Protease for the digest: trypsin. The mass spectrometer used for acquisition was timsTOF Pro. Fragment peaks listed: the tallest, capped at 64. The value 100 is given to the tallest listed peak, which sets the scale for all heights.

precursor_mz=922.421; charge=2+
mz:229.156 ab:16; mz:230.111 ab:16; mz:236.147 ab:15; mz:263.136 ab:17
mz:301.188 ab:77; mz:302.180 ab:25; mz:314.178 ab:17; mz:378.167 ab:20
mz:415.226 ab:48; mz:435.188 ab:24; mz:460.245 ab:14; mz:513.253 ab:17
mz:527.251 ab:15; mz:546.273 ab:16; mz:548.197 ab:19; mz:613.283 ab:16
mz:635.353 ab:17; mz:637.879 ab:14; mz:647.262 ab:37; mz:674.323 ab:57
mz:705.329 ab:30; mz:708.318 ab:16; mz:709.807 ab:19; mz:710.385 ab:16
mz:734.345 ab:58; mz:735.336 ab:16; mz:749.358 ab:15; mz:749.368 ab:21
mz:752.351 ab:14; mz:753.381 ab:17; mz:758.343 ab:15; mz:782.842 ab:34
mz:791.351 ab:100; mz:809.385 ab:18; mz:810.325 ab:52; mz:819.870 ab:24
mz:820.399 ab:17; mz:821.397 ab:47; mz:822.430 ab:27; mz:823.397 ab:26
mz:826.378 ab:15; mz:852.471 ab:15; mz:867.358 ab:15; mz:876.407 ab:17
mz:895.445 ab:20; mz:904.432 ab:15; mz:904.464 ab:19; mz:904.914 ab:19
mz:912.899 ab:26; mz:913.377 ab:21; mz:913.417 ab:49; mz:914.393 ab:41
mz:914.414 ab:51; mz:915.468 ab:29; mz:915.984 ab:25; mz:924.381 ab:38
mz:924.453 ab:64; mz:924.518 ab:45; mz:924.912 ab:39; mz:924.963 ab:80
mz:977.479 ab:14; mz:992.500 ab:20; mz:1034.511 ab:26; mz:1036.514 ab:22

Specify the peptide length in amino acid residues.
Residue count: 17.

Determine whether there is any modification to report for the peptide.
No reportable modification.

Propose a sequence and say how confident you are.
YVDGPDYGGVFQMNPGK 99%

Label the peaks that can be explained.
b2 (263.136); y3 (301.188); b3 (378.167); y4 (415.226); b4 (435.188); y5 (546.273); b6 (647.262); y6 (674.323); y13++ (705.329); y15-NH3++ (782.842); y15++ (791.351); b7 (810.325); y7 (821.397); b8 (867.358); prec-H2O++ (913.417); b9 (924.381); y9 (977.479); y10 (1034.511)

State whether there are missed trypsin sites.
No, none.

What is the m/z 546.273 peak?
m/z 546.273: y5, the last 5 residues (MNPGK), charge 1+.

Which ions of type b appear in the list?
b2, b3, b4, b6, b7, b8 and b9.

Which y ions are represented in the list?
y3, y4, y5, y6, y7, y9, y10, y13 and y15.